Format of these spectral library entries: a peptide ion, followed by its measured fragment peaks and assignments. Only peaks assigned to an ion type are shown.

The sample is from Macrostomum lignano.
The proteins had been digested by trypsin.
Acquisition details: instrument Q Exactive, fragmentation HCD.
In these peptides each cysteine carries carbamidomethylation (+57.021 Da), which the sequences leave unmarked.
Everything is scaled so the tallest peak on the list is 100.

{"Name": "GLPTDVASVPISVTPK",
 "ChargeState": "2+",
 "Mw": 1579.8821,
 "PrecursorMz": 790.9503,
 "peak_list": [[129.102, 10, "y1-H2O"], [143.118, 18, "a2"], [147.113, 9, "y1"], [171.113, 30, "b2"], [181.097, 8, "int(PT-H2O)"], [183.149, 6, "int(LP-CO)"], [199.108, 28, "int(PT)"], [211.144, 10, "int(LP)"], [217.082, 4, "int(TD)"], [226.156, 6, "y2-H2O"], [244.166, 36, "y2"], [280.166, 5, "int(PIS-H2O)"], [296.124, 26, "int(PTD-H2O)"], [298.176, 6, "int(PIS)"], [314.135, 100, "int(PTD)"], [345.213, 33, "y3"], [385.209, 32, "int(SVTP)"], [397.245, 7, "int(SVPI)"], [413.203, 33, "int(PTDV)"], [444.283, 4, "y4"], [456.245, 13, "a5"], [466.231, 8, "b5-H2O"], [484.241, 21, "b5"], [498.293, 22, "int(PISVT)"], [531.315, 17, "y5"], [571.273, 5, "int(PTDVAS)"], [705.897, 6, "y14++"], [723.441, 6, "y7-H2O"], [741.452, 84, "y7"], [840.520, 15, "y8"], [927.552, 39, "y9"], [998.590, 58, "y10"], [1097.658, 15, "y11"], [1212.685, 18, "y12"], [1313.733, 10, "y13"]]}
Reliability: 99%

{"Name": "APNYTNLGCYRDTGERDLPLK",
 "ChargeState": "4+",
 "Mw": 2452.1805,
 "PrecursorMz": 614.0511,
 "peak_list": [[129.102, 74, "y1-H2O"], [130.086, 91, "y1-NH3"], [136.076, 97, "imm(Y)"], [141.102, 92, "a2"], [147.113, 100, "y1"], [169.097, 40, "b2"], [184.108, 20, "int(PN-CO)"], [212.103, 91, "int(PN)"], [216.098, 19, "int(TN)"], [250.118, 86, "int(NY-CO)"], [266.113, 12, "b3-NH3"], [278.113, 22, "int(NY)"], [283.140, 13, "b3"], [357.249, 16, "y3"], [375.166, 17, "int(PNY)"], [379.161, 10, "int(NYT)"], [470.333, 21, "y4"], [514.790, 42, "y9++"], [560.611, 17, "y14+++"], [596.293, 43, "y20++++"], [596.544, 47, "y20++++ iso1"], [636.319, 22, "y16+++"], [670.002, 41, "y17+++"], [724.357, 33, "y18+++"], [762.371, 16, "y19+++"], [840.412, 60, "y14++"], [896.955, 26, "y15++"], [945.466, 10, "y16-NH3++"], [953.975, 49, "y16++"], [995.991, 13, "y17-NH3++"], [1004.499, 70, "y17++"]]}
Reliability: 99%

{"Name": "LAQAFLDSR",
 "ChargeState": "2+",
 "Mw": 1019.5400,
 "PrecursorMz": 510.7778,
 "peak_list": [[101.071, 60, "imm(Q)"], [120.081, 100, "imm(F)"], [157.133, 39, "a2"], [158.092, 14, "y1-NH3"], [175.119, 84, "y1"], [185.128, 28, "b2"], [262.151, 97, "y2"], [377.177, 23, "y3"], [409.711, 18, "y7-H2O++"], [490.262, 21, "y4"], [637.330, 38, "y5"], [708.366, 40, "y6"], [819.398, 13, "y7-NH3"], [836.425, 24, "y7"], [907.464, 13, "y8"]]}
Reliability: 99%

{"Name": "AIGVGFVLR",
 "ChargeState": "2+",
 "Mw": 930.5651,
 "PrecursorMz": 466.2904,
 "peak_list": [[120.081, 20, "imm(F)"], [129.103, 18, "int(GV-CO)"], [157.097, 2, "int(GV)"], [157.134, 100, "a2"], [158.093, 1, "y1-NH3"], [171.113, 1, "int(IG)"], [175.119, 15, "y1"], [177.101, 1, "int(GF-CO)"], [185.129, 22, "b2"], [205.098, 2, "int(GF)"], [213.160, 2, "int(VL)"], [214.119, 2, "int(GVG)"], [242.150, 18, "b3"], [271.177, 2, "y2-NH3"], [288.202, 1, "y2"], [304.165, 4, "int(VGF)"], [361.187, 4, "int(GVGF)"], [370.244, 1, "y3-NH3"], [387.270, 4, "y3"], [534.340, 5, "y4"], [591.361, 46, "y5"], [690.429, 9, "y6"], [730.426, 4, "y7-NH3"], [747.452, 95, "y7"]]}
Reliability: 99%

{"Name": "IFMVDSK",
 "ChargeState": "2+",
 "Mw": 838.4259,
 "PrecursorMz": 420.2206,
 "peak_list": [[104.053, 8, "imm(M)"], [120.081, 100, "imm(F)"], [129.103, 48, "y1-H2O"], [130.087, 12, "y1-NH3"], [147.113, 22, "y1"], [203.066, 3, "int(DS)"], [203.121, 15, "int(MV-CO)"], [216.134, 10, "y2-H2O"], [231.116, 8, "int(MV)"], [233.165, 62, "a2"], [234.145, 73, "y2"], [251.122, 16, "int(FM-CO)"], [261.160, 16, "b2"], [279.116, 18, "int(FM)"], [302.135, 3, "int(VDS)"], [331.161, 5, "y3-H2O"], [346.143, 12, "int(MVD)"], [349.172, 39, "y3"], [378.186, 3, "int(FMV)"], [430.229, 3, "y4-H2O"], [433.176, 4, "int(MVDS)"], [448.241, 21, "y4"], [493.210, 4, "int(FMVD)"], [561.271, 3, "y5-H2O"], [579.282, 48, "y5"], [708.337, 3, "y6-H2O"], [726.350, 36, "y6"]]}
Reliability: 99%